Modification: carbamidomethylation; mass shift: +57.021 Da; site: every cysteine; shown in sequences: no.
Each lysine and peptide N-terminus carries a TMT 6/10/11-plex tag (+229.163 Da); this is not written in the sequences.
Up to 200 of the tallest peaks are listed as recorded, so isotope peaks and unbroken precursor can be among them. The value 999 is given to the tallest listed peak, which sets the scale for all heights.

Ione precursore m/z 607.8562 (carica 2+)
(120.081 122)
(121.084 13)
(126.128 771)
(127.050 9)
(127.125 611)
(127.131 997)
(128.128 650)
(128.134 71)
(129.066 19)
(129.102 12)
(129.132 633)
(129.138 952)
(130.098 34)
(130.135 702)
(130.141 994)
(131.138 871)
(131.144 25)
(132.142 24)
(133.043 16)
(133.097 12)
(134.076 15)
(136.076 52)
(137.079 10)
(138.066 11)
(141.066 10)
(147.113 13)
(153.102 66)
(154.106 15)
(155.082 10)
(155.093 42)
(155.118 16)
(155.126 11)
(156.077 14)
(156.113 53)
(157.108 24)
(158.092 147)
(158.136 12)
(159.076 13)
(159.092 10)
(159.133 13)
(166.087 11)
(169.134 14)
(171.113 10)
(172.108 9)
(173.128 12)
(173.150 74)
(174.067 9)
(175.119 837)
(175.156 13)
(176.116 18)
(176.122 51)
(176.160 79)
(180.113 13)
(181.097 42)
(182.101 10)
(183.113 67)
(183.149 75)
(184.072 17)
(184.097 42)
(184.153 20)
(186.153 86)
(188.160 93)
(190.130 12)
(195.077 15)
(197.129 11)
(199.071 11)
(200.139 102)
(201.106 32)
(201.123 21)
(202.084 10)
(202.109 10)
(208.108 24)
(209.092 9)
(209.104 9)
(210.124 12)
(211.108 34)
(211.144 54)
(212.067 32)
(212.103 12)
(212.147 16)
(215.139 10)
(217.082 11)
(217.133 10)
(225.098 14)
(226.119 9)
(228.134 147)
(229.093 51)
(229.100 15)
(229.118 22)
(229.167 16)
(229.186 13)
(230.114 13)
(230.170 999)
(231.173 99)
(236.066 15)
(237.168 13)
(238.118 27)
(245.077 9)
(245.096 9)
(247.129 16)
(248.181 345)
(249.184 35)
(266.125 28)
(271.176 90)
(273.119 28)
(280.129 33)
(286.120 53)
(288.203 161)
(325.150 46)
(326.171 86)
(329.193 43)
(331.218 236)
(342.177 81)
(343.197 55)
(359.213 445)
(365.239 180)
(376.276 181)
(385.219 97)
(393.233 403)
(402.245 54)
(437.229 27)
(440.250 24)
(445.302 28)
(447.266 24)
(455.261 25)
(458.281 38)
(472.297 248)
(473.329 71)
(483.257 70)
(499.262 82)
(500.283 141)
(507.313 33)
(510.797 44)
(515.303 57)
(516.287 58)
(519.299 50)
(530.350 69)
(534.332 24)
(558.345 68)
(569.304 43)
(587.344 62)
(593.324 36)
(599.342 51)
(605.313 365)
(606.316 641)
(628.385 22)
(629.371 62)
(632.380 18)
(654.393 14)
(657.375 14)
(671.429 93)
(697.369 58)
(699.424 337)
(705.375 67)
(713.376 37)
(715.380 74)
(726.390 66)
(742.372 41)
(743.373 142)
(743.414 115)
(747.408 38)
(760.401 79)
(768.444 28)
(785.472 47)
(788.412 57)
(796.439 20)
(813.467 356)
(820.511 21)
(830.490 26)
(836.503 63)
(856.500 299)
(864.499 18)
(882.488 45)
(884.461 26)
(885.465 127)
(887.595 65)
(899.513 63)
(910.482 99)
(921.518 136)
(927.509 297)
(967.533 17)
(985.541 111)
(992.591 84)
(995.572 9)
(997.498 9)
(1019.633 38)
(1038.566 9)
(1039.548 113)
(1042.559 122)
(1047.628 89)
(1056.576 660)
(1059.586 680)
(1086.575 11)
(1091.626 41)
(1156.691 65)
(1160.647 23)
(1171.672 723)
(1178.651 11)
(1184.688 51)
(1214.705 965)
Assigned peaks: 175.119: y(1), 288.203: y(2), 402.245: y(3), 516.287: y(4), 629.371: y(5), 743.414: y(6), 856.500: y(7), 359.213: b(1), 472.297: b(2), 699.424: b(4), 813.467: b(5), 927.509: b(6), 157.108: y(1)-H2O, 158.092: y(1)-NH3, 271.176: y(2)-NH3, 385.219: y(3)-NH3, 499.262: y(4)-NH3, 726.390: y(6)-NH3, 796.439: b(5)-NH3, 910.482: b(6)-NH3, 331.218: a(1), 558.345: a(3), 671.429: a(4), 785.472: a(5), 899.513: a(6), 599.342: p-NH3^2+, 1214.705: p, 342.177: internal NLN, 455.261: internal LNLN, 230.170: whole tag, 126.128: reporter ion, 127.125: reporter ion, 127.131: reporter ion, 128.128: reporter ion, 128.134: reporter ion, 129.132: reporter ion, 129.138: reporter ion, 130.135: reporter ion, 130.141: reporter ion, 131.138: reporter ion, 131.144: reporter ion, 132.142: reporter ion 13C, 176.122: y(1) 13C, 231.173: whole tag 13C
First choice: ELNLNNIR (prob. 99%)
PTMs: only the fixed ones
Calculated monoisotopic mass: 1213.6982 Da
Bonds covered: 7 of 7
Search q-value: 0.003

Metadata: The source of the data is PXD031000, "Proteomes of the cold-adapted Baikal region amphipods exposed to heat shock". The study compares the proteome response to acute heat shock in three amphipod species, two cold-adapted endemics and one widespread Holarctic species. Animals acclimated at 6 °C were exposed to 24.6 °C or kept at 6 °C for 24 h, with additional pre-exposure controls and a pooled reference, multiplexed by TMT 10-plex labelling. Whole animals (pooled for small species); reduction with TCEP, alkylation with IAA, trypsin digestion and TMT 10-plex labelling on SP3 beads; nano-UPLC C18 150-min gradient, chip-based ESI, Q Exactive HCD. The digestion used trypsin. Instrument = Q Exactive. Peaks come from MaxQuant's processed lists, in which most multiply charged fragments are given as 1+.